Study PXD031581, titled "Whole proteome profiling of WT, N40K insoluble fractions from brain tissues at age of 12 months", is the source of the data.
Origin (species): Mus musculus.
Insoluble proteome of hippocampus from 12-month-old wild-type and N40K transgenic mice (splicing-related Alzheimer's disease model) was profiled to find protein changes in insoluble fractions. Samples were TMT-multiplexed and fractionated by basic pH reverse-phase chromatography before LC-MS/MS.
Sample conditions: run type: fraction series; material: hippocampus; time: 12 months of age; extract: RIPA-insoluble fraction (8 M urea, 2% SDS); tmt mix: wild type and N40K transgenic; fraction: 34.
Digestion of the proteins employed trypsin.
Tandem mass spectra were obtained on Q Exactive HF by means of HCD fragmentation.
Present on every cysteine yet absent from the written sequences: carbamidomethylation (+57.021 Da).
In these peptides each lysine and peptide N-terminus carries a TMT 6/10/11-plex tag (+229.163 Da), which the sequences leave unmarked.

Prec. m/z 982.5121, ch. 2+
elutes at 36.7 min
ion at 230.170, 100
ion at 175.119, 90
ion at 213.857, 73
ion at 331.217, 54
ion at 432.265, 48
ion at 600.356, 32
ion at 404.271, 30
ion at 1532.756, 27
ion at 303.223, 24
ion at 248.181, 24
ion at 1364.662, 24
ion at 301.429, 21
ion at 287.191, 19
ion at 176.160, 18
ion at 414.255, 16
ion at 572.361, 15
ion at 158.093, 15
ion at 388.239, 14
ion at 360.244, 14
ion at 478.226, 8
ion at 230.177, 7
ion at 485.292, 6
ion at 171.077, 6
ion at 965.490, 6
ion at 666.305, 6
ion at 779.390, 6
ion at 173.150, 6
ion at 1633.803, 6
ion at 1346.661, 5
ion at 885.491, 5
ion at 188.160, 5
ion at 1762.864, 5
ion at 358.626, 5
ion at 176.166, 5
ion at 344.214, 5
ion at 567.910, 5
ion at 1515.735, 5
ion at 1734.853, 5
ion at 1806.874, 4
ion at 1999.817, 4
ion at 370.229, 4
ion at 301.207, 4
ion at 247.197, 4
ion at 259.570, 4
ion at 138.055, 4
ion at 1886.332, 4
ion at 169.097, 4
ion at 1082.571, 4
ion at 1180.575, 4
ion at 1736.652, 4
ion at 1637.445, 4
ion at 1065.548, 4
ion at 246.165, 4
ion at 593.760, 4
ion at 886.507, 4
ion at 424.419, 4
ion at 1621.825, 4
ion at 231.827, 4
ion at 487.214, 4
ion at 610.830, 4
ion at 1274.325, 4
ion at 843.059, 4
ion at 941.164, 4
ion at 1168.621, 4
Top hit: TTPAPSTNSVLSTSTN(deam)R, 0.99
Mods: deamidation on N16; Calculated monoisotopic mass: 1963.0061 Da; Explained intensity: 61%; Bond coverage: 10 of 16; Neutral mass: 1963.010 Da; Order not shown by the fragments: P3-A4, P5-S6, S9-V10, S12-T13, S14-N16
Fragment ions: 230.170 -> tag ion; 175.119 -> y1; 331.217 -> b1; 432.265 -> b2; 600.356 -> b4; 404.271 -> a2; 1532.756 -> y15; 303.223 -> a1; 1364.662 -> y13; 414.255 -> b2-H2O; 572.361 -> a4; 158.093 -> y1-NH3; 478.226 -> y4; 965.490 -> y9; 666.305 -> y6; 779.390 -> y7; 1633.803 -> y16; 1346.661 -> y13-H2O; 885.491 -> b7; 1515.735 -> y15-NH3; 169.097 -> int. PA; 1180.575 -> y11; 487.214 -> int. PSTNS